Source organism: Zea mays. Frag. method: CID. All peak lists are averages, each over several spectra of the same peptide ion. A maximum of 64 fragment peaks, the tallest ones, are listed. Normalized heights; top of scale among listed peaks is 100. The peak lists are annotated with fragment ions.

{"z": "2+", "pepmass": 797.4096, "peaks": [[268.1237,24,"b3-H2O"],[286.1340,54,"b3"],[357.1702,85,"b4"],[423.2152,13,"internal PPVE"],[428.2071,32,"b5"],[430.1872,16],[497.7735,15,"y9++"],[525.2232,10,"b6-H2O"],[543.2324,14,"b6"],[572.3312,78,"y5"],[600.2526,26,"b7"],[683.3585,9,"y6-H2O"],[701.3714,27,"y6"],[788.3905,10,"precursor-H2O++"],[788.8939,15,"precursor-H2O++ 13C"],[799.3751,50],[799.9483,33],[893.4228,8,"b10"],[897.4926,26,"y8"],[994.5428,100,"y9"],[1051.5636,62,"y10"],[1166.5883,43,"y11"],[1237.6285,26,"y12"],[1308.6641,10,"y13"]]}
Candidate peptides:
- [Acetyl]-ATAAADGPPVEPQSLK, probability 99%
Mods: acetylation on the N-terminus; Calculated mass: 1592.8046 Da; Order taken from the database: A1-A3, P9-V10, P12-K16